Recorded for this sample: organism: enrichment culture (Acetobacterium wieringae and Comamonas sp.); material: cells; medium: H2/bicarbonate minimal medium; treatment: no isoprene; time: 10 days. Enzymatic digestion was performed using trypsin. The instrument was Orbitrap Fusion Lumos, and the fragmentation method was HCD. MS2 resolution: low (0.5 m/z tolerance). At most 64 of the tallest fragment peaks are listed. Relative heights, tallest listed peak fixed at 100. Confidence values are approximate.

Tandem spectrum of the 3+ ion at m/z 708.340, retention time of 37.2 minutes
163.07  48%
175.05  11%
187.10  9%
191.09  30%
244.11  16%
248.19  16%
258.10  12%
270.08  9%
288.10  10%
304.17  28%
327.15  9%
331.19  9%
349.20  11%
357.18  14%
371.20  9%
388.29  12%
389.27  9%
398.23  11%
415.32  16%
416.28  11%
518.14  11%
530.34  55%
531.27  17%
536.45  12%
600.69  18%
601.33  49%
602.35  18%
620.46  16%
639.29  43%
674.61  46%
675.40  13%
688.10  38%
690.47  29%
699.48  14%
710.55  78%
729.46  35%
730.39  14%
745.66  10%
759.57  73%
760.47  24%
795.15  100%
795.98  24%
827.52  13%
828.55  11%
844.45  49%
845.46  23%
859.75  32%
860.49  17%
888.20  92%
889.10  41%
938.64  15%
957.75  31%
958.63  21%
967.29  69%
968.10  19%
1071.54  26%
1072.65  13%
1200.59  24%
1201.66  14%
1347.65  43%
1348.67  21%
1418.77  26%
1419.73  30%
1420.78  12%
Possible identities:
* (+43.01)-FGTGEAVAFENIDKAPEER: 0.80
Precursor neutral mass: 2121.998 Da
Assignments: 795.15 [y14++], 888.20 [y16++], 759.57 [y13++], 967.29 [y18++], 530.34 [y4+], 601.33 [y5+], 844.45 [y7+], 163.07 [a1+], 674.61 [y11++], 1347.65 [y11+], 729.46 [y6+], 859.75 [y15++], 191.09 [b1+], 304.17 [y2+], 1071.54 [y9+], 1418.77 [y12+], 1200.59 [y10+], 845.46 [y7+ isotope], 1348.67 [y11+ isotope], 602.35 [y5+ isotope], 600.69 [y10++], 531.27 [y4+ isotope], 248.19 [b2+], 415.32 [y3-H2O+], 938.64 [y17++], 1201.66 [y10+ isotope], 730.39 [y6+ isotope], 1072.65 [y9+ isotope], 536.45 [y9++], 388.29 [b4-H2O+], 349.20 [b3+], 175.05 [y1+ or b3++], 331.19 [b3-H2O+]